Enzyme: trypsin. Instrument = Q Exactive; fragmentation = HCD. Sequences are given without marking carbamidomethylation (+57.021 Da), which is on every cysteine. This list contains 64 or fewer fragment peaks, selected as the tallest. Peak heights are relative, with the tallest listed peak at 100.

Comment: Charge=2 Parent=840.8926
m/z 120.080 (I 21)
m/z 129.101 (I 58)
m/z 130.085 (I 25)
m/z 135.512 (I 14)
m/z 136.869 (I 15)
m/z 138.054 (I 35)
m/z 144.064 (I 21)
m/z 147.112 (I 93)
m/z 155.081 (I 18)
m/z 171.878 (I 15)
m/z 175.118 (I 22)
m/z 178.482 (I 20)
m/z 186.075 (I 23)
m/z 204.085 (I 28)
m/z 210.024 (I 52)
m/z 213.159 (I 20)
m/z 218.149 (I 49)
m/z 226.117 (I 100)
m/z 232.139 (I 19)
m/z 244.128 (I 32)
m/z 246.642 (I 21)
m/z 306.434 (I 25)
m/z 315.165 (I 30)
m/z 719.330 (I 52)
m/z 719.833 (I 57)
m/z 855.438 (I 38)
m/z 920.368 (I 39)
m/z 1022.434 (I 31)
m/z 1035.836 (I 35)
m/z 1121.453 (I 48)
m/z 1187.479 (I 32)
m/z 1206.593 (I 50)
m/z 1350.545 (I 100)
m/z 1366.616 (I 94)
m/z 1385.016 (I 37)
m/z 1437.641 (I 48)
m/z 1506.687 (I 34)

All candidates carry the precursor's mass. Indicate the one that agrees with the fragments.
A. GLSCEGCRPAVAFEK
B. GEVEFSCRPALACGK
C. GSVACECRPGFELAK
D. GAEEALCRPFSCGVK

Answer: C

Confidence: almost certain, 99%
Fragment matches: 120.080 imm. F; 129.101 y1-H2O; 130.085 y1-NH3; 147.112 y1; 155.081 internal PG; 218.149 y2; 226.117 b3-H2O; 244.128 b3; 315.165 b4; 719.330 y12 2+; 719.833 y12 2+ iso1; 920.368 b8; 1206.593 y10; 1350.545 b12; 1366.616 y11; 1437.641 y12